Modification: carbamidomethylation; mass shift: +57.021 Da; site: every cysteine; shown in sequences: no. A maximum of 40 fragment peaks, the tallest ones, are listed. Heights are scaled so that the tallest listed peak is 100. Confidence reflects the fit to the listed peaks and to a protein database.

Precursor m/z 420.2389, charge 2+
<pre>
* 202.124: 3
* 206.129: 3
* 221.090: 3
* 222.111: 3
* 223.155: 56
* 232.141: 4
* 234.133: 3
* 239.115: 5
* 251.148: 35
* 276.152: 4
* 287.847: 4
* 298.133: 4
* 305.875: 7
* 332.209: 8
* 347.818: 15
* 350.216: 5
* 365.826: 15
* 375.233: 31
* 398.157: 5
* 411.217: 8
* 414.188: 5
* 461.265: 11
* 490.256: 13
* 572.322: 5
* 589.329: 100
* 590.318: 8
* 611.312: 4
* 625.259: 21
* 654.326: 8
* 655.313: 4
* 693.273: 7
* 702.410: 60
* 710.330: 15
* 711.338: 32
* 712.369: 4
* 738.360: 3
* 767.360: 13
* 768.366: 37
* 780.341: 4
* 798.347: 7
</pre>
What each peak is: y3 (375.233), y4 (490.256), y5 (589.329), y6 (702.410), b2 (251.148), b3 (350.216), b3-H2O (332.209), a2 (223.155)
Likeliest peptide: HIVDLSR
Match confidence: 0.90
Alternatives: nothing close
Elemental formula: C36H62N12O11; Explained intensity: 53%; Backbone bonds with an ion: 4 of 6; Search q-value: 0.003; Order not shown by the fragments: L5-R7

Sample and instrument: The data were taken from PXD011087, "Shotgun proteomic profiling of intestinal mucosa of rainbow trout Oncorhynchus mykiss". This sample is of Oncorhynchus mykiss origin. The digesting enzyme was trypsin. Spectra were acquired on TripleTOF 5600.